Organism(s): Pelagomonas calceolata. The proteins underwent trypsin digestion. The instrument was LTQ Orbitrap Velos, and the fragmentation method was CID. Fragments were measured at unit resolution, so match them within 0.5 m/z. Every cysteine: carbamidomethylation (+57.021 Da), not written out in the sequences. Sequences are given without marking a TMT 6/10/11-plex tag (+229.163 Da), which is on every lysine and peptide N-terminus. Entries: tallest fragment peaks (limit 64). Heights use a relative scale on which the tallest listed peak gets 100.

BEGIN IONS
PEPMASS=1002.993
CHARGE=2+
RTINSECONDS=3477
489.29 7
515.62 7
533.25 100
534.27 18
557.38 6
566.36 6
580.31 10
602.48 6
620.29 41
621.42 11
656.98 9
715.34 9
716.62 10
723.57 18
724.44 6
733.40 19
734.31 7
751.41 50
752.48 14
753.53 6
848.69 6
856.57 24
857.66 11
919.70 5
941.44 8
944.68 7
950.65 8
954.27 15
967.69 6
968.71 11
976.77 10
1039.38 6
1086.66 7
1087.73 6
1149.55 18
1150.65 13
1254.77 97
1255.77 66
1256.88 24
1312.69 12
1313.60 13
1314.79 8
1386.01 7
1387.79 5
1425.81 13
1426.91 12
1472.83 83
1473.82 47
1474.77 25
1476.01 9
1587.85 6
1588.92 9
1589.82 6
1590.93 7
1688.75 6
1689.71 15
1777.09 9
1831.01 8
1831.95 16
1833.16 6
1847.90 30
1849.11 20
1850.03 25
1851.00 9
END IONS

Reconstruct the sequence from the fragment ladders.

Since the precursor at m/z 1002.993 has charge 2+, its neutral mass is 2003.971 Da.

y series, C-terminal end first, starting from the mass of water plus a proton (19.018):
y? 580.31: +561.29 = an unread stretch
y? 856.57: +276.26 = a mass that would fit E + F, or E + M(+15.99), or L/I + Y
y? 1086.66: +230.09 = a mass that would fit D + D, or E + T, or M + V
y? 1254.77: +168.11 = a mass that would fit A + P
y? 1472.83: +218.06 = a mass that would fit A + F, or A + M(+15.99), or M + S
y? 1587.85: +115.02 = D
y? 1688.75: +100.90 = T
From the final y ion to the full peptide (MH+): 316.23 = S with the terminal +229.16

b series (read from the N-terminus; start 1.007, a proton):
b? 533.25: +532.24 = a mass that would fit F + R, or M(+15.99) + R, after taking off the terminal +229.16
b? 620.29: +87.04 = S
b? 751.41: +131.12 = M
b? 848.69: +97.28 = P
b? 919.70: +71.01 = A
b? 1149.55: +229.85 = a mass that would fit D + D, or E + T, or M + V
b? 1312.69: +163.14 = Y
b? 1425.81: +113.12 = L/I
b? 1588.92: +163.11 = Y
b? 1831.01: +242.09 = a mass that would fit E + L/I, or N + Q
End of the b ladder to MH+ - H2O: 155.96 = R

Reading, N- to C-terminus: STDSMPA<229.85>YLY<242.09>R (unresolved stretches are given as masses). I and L are not distinguished.

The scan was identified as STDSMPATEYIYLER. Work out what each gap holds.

229.85: TE, 230.090 by calculation
242.09: LE, 242.127 by calculation
The peptide's calculated mass is 2003.971 Da.

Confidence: 99%
Labelled peaks: 580.31: y4, 856.57: y6, 1086.66: y8, 1254.77: y10, 1472.83: y12, 1587.85: y13, 1688.75: y14, 533.25: b3, 620.29: b4, 751.41: b5, 848.69: b6, 919.70: b7, 1149.55: b9, 1312.69: b10, 1425.81: b11, 1588.92: b12, 1831.01: b14, 967.69: y7-H2O, 602.48: b4-H2O, 733.40: b5-H2O, 723.57: a5, 534.27: b3 isotope, 621.42: b4 isotope, 734.31: b5-H2O isotope, 752.48: b5 isotope, 857.66: y6 isotope, 1087.73: y8 isotope, 1150.65: b9 isotope, 1255.77: y10 isotope, 1313.60: b10 isotope, 1426.91: b11 isotope, 1473.82: y12 isotope, 1589.82: b12 isotope